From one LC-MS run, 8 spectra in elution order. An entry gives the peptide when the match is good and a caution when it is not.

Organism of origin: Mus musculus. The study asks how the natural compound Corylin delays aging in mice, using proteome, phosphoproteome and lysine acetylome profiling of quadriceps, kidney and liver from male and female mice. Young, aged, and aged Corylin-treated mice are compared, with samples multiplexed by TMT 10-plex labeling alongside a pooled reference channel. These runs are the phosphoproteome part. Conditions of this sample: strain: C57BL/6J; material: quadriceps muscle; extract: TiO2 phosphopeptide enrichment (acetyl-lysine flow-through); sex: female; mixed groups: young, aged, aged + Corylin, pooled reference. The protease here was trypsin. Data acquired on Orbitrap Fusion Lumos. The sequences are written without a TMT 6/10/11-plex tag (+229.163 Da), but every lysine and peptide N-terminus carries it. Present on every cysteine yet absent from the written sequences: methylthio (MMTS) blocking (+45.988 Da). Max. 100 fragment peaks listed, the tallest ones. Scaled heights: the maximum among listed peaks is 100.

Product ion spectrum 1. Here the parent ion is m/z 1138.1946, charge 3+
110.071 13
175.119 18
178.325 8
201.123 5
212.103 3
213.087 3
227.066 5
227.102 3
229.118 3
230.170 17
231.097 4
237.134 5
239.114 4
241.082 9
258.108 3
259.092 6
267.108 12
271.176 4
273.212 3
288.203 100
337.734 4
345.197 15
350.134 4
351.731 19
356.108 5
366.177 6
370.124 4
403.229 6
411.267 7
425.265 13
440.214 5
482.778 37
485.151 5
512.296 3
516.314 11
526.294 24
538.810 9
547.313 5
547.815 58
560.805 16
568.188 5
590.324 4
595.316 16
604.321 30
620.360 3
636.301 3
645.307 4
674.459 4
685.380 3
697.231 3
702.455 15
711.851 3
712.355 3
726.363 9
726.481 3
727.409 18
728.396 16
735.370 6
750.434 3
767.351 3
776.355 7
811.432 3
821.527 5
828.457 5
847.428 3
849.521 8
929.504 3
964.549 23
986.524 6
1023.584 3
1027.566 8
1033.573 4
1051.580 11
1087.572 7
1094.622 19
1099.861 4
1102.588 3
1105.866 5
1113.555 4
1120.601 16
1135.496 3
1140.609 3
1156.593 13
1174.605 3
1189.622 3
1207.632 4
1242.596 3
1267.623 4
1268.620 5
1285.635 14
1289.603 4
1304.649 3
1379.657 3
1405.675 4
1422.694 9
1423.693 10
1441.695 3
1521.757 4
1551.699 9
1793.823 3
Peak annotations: 175.119 y1 +R, 288.203 y2 +I, 403.229 y3 +D, 516.314 y4 +I, 727.409 y6 +PN, 828.457 y7 +T, 929.504 y8 +T, 986.524 y9 +G, 1087.572 y10 +T, 345.197 b1 +D, 702.455 b2 +K, 351.731 b2^2, 849.521 b3 +F, 425.265 b3^2, 964.549 b4 +D, 482.778 b4^2, 1051.580 b5 +S, 526.294 b5^2, 271.176 y2-NH3, 811.432 y7-NH3, 1156.593 y11-H3PO4, 1285.635 y12-H3PO4, 1422.694 y13-H3PO4, 711.851 y13-H3PO4^2, 1521.757 y14-H3PO4, 1033.573 b5-H2O, 674.459 a2, 821.527 a3, 1023.584 a5, 201.123 internal-DL-CO, 212.103 internal-PN, 229.118 internal-DL, 237.134 internal-VH, 239.114 internal-HE-CO, 267.108 internal-HE, 350.134 internal-FDS, 366.177 internal-EVH, 440.214 internal-PNID, 620.360 internal-KFD, 110.071 imm H, 230.170 tag ion, 712.355 y13-H3PO4^2 iso1, 1423.693 y13-H3PO4 iso1
Best match: DKFDSCSFDLEVHES(ph)TGTTPNIDIR at M+2
Posterior probability: 0.95
PTMs: phosphorylation on S15 | Theoretical neutral mass: 3409.5613 Da | Bonds covered: 14 of 24 | Observed mass: 3411.562 Da (M+2 peak) | Residues the ladder does not order: C6-S15, P20-N21

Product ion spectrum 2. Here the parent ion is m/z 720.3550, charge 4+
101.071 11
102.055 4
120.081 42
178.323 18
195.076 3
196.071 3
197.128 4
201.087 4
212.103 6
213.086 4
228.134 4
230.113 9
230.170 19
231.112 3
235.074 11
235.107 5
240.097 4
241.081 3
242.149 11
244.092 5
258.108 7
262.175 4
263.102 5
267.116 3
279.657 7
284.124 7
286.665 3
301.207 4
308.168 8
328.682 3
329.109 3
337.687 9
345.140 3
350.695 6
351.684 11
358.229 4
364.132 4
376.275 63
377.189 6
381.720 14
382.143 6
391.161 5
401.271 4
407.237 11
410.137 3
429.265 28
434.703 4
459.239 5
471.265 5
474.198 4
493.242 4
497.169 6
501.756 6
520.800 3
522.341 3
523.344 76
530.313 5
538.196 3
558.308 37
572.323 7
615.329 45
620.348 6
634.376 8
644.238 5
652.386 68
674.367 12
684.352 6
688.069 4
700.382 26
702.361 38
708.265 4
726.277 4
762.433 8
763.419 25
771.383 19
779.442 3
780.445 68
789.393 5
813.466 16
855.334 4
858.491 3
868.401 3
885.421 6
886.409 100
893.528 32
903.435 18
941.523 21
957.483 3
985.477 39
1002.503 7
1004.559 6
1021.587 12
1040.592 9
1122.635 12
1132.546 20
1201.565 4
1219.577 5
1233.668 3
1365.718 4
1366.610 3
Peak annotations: -
Best match: no reliable match
Observed mass: 2877.391 Da

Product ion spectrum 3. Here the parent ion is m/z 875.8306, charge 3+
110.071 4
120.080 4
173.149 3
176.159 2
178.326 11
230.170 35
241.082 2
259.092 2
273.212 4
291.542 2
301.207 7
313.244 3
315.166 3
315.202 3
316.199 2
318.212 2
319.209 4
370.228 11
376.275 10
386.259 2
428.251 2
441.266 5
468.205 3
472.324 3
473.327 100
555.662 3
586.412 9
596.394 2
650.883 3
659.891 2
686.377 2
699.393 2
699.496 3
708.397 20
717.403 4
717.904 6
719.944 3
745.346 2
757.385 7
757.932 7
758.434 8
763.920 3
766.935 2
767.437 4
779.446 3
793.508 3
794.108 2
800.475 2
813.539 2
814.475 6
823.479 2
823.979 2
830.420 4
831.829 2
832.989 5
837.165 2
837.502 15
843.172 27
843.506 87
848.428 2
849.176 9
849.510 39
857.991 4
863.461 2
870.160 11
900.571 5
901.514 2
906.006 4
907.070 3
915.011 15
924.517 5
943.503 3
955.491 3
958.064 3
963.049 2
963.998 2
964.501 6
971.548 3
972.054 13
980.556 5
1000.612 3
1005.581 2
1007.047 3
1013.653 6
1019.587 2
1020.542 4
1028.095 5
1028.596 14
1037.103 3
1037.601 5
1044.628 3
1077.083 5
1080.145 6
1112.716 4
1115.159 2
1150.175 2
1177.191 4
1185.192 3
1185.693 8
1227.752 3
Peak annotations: 376.275 y1 +K, 473.327 y2 +P, 586.412 y3 +I, 699.496 y4 +L, 813.539 y5 +N, 900.571 y6 +S, 1013.653 y7 +L, 1112.716 y8 +V, 1227.752 y9 +D, 1000.612 y14^2, 301.207 b1 +A, 468.205 b2 +S(ph), 757.385 b10^2, 863.461 b12^2 +VL, 963.998 b14^2 +SN, 1020.542 b15^2 +L, 1077.083 b16^2 +I, 370.228 b2-H3PO4, 441.266 b3-H3PO4, 830.420 b7-H3PO4, 943.503 b8-H3PO4, 650.883 b9-H3PO4^2, 708.397 b10-H3PO4^2, 757.932 b11-H3PO4^2, 814.475 b12-H3PO4^2, 857.991 b13-H3PO4^2, 915.011 b14-H3PO4^2, 955.491 b14-NH3^2, 971.548 b15-H3PO4^2, 1028.095 b16-H3PO4^2, 273.212 a1, 843.172 prec-H3PO4^3, 870.160 prec-NH3^3, 315.166 internal-LSN, 428.251 internal-LSNL, 230.170 tag ion, 758.434 b11-H3PO4^2 iso1
Best match: AS(ph)ASSTNLKDVLSNLIPK
Posterior probability: 0.95
PTMs: phosphorylation on S2 | Theoretical neutral mass: 2624.4759 Da | Mass error: -2.2 ppm | Bonds covered: 12 of 17 | Observed mass: 2624.470 Da | Residues the ladder does not order: A3-S4, S5-K9

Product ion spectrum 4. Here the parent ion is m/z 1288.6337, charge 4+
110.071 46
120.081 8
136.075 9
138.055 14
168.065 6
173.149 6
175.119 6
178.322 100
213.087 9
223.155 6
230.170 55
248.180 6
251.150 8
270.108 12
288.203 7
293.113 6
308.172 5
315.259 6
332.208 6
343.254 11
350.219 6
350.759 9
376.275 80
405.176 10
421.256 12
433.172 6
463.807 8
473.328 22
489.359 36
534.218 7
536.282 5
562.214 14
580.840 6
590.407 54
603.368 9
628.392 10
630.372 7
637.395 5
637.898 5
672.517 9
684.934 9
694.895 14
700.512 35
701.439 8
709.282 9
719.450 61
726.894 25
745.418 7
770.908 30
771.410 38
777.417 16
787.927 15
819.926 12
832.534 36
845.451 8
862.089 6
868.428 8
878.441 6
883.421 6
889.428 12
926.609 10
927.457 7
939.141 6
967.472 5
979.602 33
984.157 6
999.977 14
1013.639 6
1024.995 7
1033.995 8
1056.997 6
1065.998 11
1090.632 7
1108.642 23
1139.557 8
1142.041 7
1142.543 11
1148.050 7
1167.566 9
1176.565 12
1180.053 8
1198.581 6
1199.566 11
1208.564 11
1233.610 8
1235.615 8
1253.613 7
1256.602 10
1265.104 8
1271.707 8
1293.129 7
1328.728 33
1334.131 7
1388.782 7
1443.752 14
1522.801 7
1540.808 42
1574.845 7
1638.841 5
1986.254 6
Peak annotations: 376.275 y1 +K, 489.359 y2 +L, 590.407 y3 +T, 719.450 y4 +E, 832.534 y5 +L, 979.602 y6 +F, 1108.642 y7 +E, 1271.707 y8 +Y, 1328.728 y9 +G, 1443.752 y10 +D, 1540.808 y11 +P, 770.908 y11^2, 343.254 b1 +L, 700.512 b2 +K, 350.759 b2^2, 926.609 b4 +PE, 463.807 b4^2, 1013.639 b5 +S, 580.840 b6^2 +M(ox), 726.894 b8^2 +YE, 777.417 b9^2 +T, 1065.998 b13^2, 1180.053 b15^2 +LD, 1208.564 b16^2 +G, 1265.104 b17^2 +I, 889.428 b18^3 +H, 1142.543 b25^3, 701.439 y4-H2O, 1090.632 y7-H2O, 1522.801 y11-H2O, 1388.782 b8-CH4SO, 999.977 b12-NH3^2, 1056.997 b13-H2O^2, 1199.566 b16-H2O^2, 1256.602 b17-NH3^2, 315.259 a1, 672.517 a2, 213.087 internal-DP, 223.155 internal-IH-CO, 251.150 internal-IH, 270.108 internal-PDG, 293.113 internal-YE, 308.172 internal-GIH, 350.219 internal-HIV, 421.256 internal-GIHI, 433.172 internal-PDGY, 562.214 internal-PDGYE, 709.282 internal-PDGYEF, 110.071 imm H, 120.081 imm F, 136.075 imm Y, 230.170 tag ion, 771.410 y11^2 iso1
Best match: LKPESM(ox)YETW(diox)EDDLDGIHIVAFAEEADPDGYEFLETLK
Posterior probability: 0.85
PTMs: oxidation on M6 and dioxidation on W10 | Theoretical neutral mass: 5150.5091 Da | Mass error: -0.7 ppm | Bonds covered: 24 of 37 | Observed mass: 5150.506 Da | Residues the ladder does not order: P3-E4, Y7-E8, W10-D13, L14-D15, I19-E25, A26-D27

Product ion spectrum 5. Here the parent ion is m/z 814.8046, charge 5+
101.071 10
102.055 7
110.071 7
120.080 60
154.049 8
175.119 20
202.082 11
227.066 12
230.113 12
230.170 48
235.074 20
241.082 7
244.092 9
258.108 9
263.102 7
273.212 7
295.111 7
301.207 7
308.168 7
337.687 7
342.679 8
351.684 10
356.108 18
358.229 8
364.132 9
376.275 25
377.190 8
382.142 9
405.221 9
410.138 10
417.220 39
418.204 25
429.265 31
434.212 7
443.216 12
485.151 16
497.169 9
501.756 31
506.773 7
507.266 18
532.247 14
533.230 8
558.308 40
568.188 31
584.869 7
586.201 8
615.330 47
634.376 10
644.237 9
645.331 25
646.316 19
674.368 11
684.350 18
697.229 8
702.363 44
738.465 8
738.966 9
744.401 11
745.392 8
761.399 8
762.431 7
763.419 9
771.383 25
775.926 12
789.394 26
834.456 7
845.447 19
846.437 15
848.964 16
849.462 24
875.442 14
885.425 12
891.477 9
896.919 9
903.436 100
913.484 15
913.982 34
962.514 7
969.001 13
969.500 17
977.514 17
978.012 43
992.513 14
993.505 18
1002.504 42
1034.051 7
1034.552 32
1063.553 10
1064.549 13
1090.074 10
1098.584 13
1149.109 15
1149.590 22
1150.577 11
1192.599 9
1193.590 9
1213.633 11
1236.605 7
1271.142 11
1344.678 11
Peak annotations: 175.119 y1 +R, 417.220 y3 +QN, 532.247 y4 +D, 645.331 y5 +I, 744.401 y6 +V, 845.447 y7 +T, 992.513 y8 +F, 1063.553 y9 +A, 1192.599 y10 +E, 848.964 y12^2 +FK, 913.484 y13^2 +E, 978.012 y14^2 +Q(deam), 1034.552 y15^2 +I, 1098.584 y16^2 +Q, 1149.109 y17^2 +T, 301.207 b1 +A, 358.229 b2 +G, 429.265 b3 +A, 558.308 b4 +E, 615.330 b5 +G, 702.363 b6 +S, 789.394 b7 +S, 903.436 b8 +N, 1002.504 b9 +V, 1236.605 b11 +FS, 969.001 y14-H2O^2, 969.500 y14-NH3^2, 1090.074 y16-NH3^2, 684.350 b6-H2O, 771.383 b7-H2O, 885.425 b8-H2O, 273.212 a1, 674.368 a6, 761.399 a7, 875.442 a8, 202.082 internal-SN, 230.113 internal-QT, 235.074 internal-SM(ox), 244.092 internal-DQ, 258.108 internal-GAE, 263.102 internal-FD, 295.111 internal-M(ox)F, 364.132 internal-FSM(ox)-H2O, 382.142 internal-FSM(ox), 410.138 internal-M(ox)FD, 497.169 internal-SM(ox)FD, 634.376 internal-EFK, 763.419 internal-Q(deam)EFK, 101.071 imm Q, 102.055 imm E, 120.080 imm F, 230.170 tag ion, 849.462 y12^2 iso1
Best match: AGAEGSSNVFSM(ox)FDQTQIQ(deam)EFKEAFTVIDQNR
Posterior probability: 0.35
Close rivals: AGAEGSSNVFSM(ox)FDQTQIQEFKEAFTVIDQNR at M+1, probability 0.30; AGAEGSSNVFSM(ox)FDQTQ(deam)IQEFKEAFTVIDQNR, probability 0.20
Observed mass: 4068.987 Da

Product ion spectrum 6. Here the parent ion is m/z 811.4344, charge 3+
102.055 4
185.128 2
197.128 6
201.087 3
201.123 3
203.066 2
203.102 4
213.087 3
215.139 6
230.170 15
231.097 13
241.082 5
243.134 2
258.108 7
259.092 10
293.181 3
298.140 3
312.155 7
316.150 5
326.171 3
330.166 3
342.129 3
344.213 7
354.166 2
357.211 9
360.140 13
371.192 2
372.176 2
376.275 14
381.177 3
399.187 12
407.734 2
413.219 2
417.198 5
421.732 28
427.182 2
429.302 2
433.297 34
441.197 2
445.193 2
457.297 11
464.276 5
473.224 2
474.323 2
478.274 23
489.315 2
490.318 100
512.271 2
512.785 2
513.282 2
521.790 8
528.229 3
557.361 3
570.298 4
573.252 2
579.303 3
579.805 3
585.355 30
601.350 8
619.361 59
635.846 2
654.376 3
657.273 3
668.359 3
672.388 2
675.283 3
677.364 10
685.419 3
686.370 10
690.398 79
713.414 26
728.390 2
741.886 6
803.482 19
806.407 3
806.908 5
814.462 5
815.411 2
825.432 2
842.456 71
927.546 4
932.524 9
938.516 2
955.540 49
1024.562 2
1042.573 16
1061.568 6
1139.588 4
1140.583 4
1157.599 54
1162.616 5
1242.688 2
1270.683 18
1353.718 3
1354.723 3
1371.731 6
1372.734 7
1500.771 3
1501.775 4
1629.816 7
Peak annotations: 376.275 y1 +K, 433.297 y2 +G, 490.318 y3 +G, 619.361 y4 +E, 690.398 y5 +A, 803.482 y6 +I, 932.524 y7 +Q(deam), 1061.568 y8 +E, 1162.616 y9 +T, 344.213 b1 +N, 457.297 b2 +L, 585.355 b3 +Q, 713.414 b4 +Q, 842.456 b5 +E, 955.540 b6 +I, 1042.573 b7 +S, 1157.599 b8 +D, 1270.683 b9 +L, 1371.731 b10 +T, 1500.771 b11 +E, 1629.816 b12 +Q(deam), 601.350 y4-H2O, 672.388 y5-H2O, 825.432 b5-NH3, 938.516 b6-NH3, 1024.562 b7-H2O, 1139.588 b8-H2O, 1140.583 b8-NH3, 1353.718 b10-H2O, 429.302 a2, 557.361 a3, 685.419 a4, 814.462 a5, 927.546 a6, 1242.688 a9, 185.128 internal-IA, 197.128 internal-LT-H2O, 201.087 internal-AE, 201.123 internal-IS, 203.066 internal-SD, 203.102 internal-TE-CO, 213.087 internal-TE-H2O, 215.139 internal-LT, 231.097 internal-TE, 241.082 internal-EQ(deam)-H2O, 243.134 internal-EI, 258.108 internal-QE, 259.092 internal-EQ(deam), 298.140 internal-ISD-H2O, 312.155 internal-EIS-H2O, 316.150 internal-ISD, 330.166 internal-EIS, 342.129 internal-TEQ(deam)-H2O, 354.166 internal-EQ(deam)I-H2O, 360.140 internal-TEQ(deam), 371.192 internal-QEI, 372.176 internal-EQ(deam)I, 417.198 internal-SDLT, 445.193 internal-EISD, 473.224 internal-LTEQ(deam), 102.055 imm E, 230.170 tag ion, 1354.723 b10-H2O iso1, 1372.734 b10 iso1, 1501.775 b11 iso1
Best match: NLQQEISDLTEQ(deam)IAEGGK
Posterior probability: 0.99
PTMs: deamidation on Q12 | Theoretical neutral mass: 2431.2848 Da | Mass error: -1.4 ppm | Bonds covered: 17 of 17 | Observed mass: 2431.281 Da | Residues the ladder does not order: none

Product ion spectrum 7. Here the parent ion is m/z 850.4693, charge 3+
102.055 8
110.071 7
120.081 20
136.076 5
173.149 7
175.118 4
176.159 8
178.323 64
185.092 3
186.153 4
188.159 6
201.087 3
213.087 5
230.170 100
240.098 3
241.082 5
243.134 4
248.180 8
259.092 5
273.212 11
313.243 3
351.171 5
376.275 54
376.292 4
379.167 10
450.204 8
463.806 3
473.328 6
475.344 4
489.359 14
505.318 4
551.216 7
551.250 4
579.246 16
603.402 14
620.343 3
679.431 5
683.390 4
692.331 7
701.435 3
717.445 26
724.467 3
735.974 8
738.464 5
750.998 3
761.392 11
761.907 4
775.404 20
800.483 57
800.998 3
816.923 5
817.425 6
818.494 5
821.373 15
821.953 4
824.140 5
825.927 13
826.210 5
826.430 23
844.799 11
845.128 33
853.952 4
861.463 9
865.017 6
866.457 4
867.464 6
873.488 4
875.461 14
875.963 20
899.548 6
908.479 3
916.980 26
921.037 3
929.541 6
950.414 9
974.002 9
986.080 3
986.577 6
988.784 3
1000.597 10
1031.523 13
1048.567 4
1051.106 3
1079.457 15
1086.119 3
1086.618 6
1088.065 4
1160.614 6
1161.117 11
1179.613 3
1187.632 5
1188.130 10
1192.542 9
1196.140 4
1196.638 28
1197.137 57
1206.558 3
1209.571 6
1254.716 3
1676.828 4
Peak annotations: 376.275 y1 +K, 489.359 y2 +L, 603.402 y3 +N, 717.445 y4 +N, 800.483 y5 +T(-h2o), 899.548 y6 +V, 1000.597 y7 +T, 679.431 y8^2 +K, 735.974 y9^2 +L, 865.017 y11^2 +EE, 929.541 y12^2 +E, 986.080 y13^2 +L, 1086.119 y15^2 +AE, 379.167 b1 +C, 450.204 b2 +A, 579.246 b3 +E, 692.331 b4 +L, 821.373 b5 +E, 950.414 b6 +E, 1079.457 b7 +E, 1192.542 b8 +L, 775.404 b9^2 +K, 825.927 b10^2 +T, 875.461 b11^2 +V, 916.980 b12^2 +T(-h2o), 974.002 b13^2 +N, 816.923 b10-H2O^2, 866.457 b11-H2O^2, 351.171 a1, 551.250 a3, 844.799 prec-NH3^3, 701.435 internal-ELKT, 102.055 imm E, 230.170 tag ion, 817.425 b10-H2O^2 iso1, 826.430 b10^2 iso1, 875.963 b11^2 iso1, 986.577 y13^2 iso1, 1086.618 y15^2 iso1
Best match: CAELEEELKTVT(-h2o)NNLK
Posterior probability: 0.90
PTMs: dehydration on T12 | Theoretical neutral mass: 2548.3849 Da | Mass error: +0.4 ppm | Bonds covered: 15 of 15 | Observed mass: 2548.386 Da | Residues the ladder does not order: none

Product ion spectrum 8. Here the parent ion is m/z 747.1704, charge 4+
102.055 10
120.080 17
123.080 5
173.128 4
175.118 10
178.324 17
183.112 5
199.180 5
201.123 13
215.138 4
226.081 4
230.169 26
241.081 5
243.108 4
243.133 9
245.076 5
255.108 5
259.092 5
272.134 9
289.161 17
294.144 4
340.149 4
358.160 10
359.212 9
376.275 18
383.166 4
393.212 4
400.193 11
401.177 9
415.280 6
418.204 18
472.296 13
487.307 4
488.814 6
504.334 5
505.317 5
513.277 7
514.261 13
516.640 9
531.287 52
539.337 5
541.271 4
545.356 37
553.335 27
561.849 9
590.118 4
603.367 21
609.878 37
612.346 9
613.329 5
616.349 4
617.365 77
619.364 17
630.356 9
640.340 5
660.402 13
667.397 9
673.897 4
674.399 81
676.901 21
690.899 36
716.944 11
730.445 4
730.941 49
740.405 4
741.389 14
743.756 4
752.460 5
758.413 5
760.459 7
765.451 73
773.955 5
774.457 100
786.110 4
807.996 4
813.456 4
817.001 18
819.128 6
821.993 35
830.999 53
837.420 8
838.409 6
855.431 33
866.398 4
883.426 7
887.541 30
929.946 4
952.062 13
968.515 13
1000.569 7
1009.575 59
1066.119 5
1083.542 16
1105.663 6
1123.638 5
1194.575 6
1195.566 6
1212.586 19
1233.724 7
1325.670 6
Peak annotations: 175.118 y1 +R, 289.161 y2 +N, 418.204 y3 +E, 531.287 y4 +I, 630.356 y5 +V, 758.413 y6 +Q, 855.431 y7 +N(-nh3), 968.515 y8 +L, 1083.542 y9 +D, 1212.586 y10 +E, 1325.670 y11 +L, 359.212 b1 +E, 472.296 b2 +L, 619.364 b3 +F, 545.356 b5^2 +LK, 609.878 b6^2 +E, 674.399 b7^2 +E, 730.941 b8^2 +I, 774.457 b9^2 +S, 830.999 b10^2 +L, 887.541 b11^2 +L, 952.062 b12^2 +E, 1009.575 b13^2 +D, 1066.119 b14^2 +L, 272.134 y2-NH3, 400.193 y3-H2O, 401.177 y3-NH3, 513.277 y4-H2O, 514.261 y4-NH3, 612.346 y5-H2O, 613.329 y5-NH3, 740.405 y6-H2O, 741.389 y6-NH3, 837.420 y7-H2O, 838.409 y7-NH3, 1194.575 y10-H2O, 1195.566 y10-NH3, 765.451 b9-H2O^2, 821.993 b10-H2O^2, 1000.569 b13-H2O^2, 173.128 internal-IS-CO, 183.112 internal-IS-H2O, 201.123 internal-IS, 215.138 internal-EI-CO, 226.081 internal-N(-nh3)Q, 241.081 internal-EE-H2O, 243.133 internal-EI, 245.076 internal-ED, 259.092 internal-EE, 340.149 internal-LED-H2O, 358.160 internal-LED, 487.307 internal-KE, 616.349 internal-KEE, 102.055 imm E, 120.080 imm F, 230.169 tag ion
Best match: ELFLKEEISLLEDLN(-nh3)QVIENR
Posterior probability: 0.75
Observed mass: 2984.652 Da